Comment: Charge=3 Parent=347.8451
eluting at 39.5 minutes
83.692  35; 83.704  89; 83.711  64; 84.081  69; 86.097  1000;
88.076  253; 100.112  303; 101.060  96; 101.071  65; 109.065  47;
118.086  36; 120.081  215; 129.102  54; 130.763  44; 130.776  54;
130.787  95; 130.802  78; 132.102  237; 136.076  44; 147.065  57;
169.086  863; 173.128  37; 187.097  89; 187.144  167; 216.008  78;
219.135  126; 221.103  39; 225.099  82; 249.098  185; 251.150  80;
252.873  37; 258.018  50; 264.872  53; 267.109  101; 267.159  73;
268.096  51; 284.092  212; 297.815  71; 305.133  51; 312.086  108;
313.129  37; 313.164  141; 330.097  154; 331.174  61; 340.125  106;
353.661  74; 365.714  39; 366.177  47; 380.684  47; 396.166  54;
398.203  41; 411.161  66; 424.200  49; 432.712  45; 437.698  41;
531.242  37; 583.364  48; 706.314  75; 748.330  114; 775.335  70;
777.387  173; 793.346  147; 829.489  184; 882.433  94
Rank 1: EHVKDDVSI
Posterior probability: 95%
Modifications: none | Formula: C44H72N12O17 | Calculated monoisotopic mass: 1040.5138 Da | Mass error: -0.4 ppm | Explained intensity: 26% | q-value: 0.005 | Protein match: Bifunctional glutamate/proline--tRNA ligase (EPRS1, P07814) | Protein positions: 22-30 | Protein's organism: Homo sapiens | Precursor neutral mass: 1040.513 Da
Matched peaks: 132.102 = y1 | 219.135 = y2 | 267.109 = b2 | 366.177 = b3 | 249.098 = b2-H2O | 706.314 = b6-H2O | 353.661 = b6-H2O 2+ | 84.081 = imm(K-NH3) | 86.097 = imm(L/I)

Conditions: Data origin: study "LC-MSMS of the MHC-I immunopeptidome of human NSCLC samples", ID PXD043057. Organism(s): Homo sapiens. Conditions of this sample: material: lung tumor tissue; clinical group: non-small cell lung carcinoma; extract: MHC class I immunoprecipitation (W6/32), eluted peptides. Measurement was carried out with no protease digestion. Mass spectrometer used: orbitrap.